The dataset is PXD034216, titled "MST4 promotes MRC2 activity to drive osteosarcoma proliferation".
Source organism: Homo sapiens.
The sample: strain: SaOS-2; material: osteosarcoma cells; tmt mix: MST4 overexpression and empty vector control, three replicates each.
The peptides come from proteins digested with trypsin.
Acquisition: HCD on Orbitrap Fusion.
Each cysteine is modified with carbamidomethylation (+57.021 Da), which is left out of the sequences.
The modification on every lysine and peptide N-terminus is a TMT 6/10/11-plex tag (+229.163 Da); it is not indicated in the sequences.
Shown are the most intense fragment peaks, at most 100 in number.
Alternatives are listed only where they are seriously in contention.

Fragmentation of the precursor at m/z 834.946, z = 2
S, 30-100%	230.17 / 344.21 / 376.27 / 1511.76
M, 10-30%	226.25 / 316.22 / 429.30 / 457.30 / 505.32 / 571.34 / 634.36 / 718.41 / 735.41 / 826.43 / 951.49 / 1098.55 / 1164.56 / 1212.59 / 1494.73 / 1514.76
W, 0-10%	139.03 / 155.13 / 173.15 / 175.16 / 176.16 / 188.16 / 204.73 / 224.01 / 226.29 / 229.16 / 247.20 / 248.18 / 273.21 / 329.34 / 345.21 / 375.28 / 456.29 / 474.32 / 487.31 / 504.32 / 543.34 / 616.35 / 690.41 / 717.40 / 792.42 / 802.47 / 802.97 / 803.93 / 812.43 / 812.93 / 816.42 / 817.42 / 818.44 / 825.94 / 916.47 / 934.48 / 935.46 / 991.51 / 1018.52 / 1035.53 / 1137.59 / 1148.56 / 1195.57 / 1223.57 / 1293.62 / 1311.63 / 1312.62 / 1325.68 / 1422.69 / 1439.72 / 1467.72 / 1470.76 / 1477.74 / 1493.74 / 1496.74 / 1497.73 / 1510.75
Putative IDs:
1) NLNFDTTEEK (prob. 99%)
Modifications: only the fixed ones; Molecular formula: C67[13C]8H119N15[15N]2O25; Monoisotopic mass: 1667.8772 Da; Bonds covered: 8 of 9; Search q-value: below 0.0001; Protein match: Probable RNA-binding protein 19 (RBM19, Q9Y4C8); Protein positions: 736-745; Taxon: Homo sapiens; Precursor neutral mass: 1667.877 Da
Marked peaks:
mz,ion
230.17,cleaved tag
316.22,a1
344.21,b1
376.27,y1
429.30,a2
457.30,b2
487.31,y2-H2O
505.32,y2
543.34,a3
571.34,b3
616.35,y3-H2O
634.36,y3
690.41,a4
717.40,y4-H2O
718.41,b4
735.41,y4
818.44,y5-H2O
825.94,p-H2O(2+)
826.43,p-NH3(2+)
916.47,b6-H2O
934.48,b6
951.49,y6
1035.53,b7
1098.55,y7
1164.56,b8
1195.57,y8-NH3
1212.59,y8
1293.62,b9
1325.68,y9